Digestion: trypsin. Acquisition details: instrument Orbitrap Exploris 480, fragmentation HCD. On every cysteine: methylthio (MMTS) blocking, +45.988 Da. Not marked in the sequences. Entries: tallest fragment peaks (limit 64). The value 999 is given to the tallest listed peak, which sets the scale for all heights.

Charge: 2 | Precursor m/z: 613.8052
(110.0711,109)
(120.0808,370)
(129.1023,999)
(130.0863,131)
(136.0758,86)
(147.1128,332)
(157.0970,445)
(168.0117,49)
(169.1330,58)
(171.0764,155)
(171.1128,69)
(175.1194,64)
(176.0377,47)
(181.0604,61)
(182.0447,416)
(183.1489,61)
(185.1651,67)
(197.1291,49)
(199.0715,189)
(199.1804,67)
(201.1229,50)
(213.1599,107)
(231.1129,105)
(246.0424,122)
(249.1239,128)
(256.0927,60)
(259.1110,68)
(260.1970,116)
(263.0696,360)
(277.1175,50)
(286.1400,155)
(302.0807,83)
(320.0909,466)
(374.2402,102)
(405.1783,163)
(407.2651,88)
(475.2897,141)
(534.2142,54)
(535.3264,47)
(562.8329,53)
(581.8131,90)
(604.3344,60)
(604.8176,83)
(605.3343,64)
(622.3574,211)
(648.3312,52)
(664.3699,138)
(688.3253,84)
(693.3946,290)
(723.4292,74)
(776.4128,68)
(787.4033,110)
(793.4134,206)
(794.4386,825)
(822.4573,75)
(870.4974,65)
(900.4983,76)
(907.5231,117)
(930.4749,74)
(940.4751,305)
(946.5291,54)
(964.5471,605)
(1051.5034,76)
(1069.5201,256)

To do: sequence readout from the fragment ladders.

The precursor at m/z 613.8052 with charge 2+ has a neutral mass of 1225.596 Da.

Stepping through the y ions from the C-terminus, beginning from water plus a proton (19.018):
y1 147.1128: +128.0950 = K
y2 260.1970: +113.0842 = L/I
y3 374.2402: +114.0432 = N
y4 475.2897: +101.0495 = T
y5 622.3574: +147.0677 = F
y6 693.3946: +71.0372 = A
y7 794.4386: +101.0440 = T
y8 907.5231: +113.0845 = L/I
y9 964.5471: +57.0240 = G
Mass difference, last y ion to MH+: 262.06 = a gap that may be D + M(+15.99) (this step gives no order)

The b ions, taken from the N-terminus, build up from a proton (1.007):
b2 263.0696: +262.0623 = a gap that may be C(+45.99) + L/I, or D + M(+15.99), or M + M (this step gives no order)
b3 320.0909: +57.0213 = G

Partial sequence: (262.0623 Da)GLTAFTNLK. Mass does not tell L from I, so L stands for either.

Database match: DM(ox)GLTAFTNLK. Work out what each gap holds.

Gap 262.0623 -> DM(ox) (262.062)
Peptide mass: 1225.601 Da (calculated).

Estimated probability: 90%
Matched peaks: 120.0808 = imm(F), 129.1023 = y1-H2O, 130.0863 = y1-NH3, 147.1128 = y1, 171.1128 = int GL, 199.0715 = b2-CH4SO, 231.1129 = int FT-H2O, 249.1239 = int FT, 256.0927 = b3-CH4SO, 260.1970 = y2, 263.0696 = b2, 302.0807 = b3-H2O, 320.0909 = b3, 374.2402 = y3, 475.2897 = y4, 581.8131 = precursor-CH4SO²⁺, 605.3343 = y5-NH3, 622.3574 = y5, 688.3253 = b7-CH4SO, 693.3946 = y6, 794.4386 = y7, 907.5231 = y8, 946.5291 = y9-H2O, 964.5471 = y9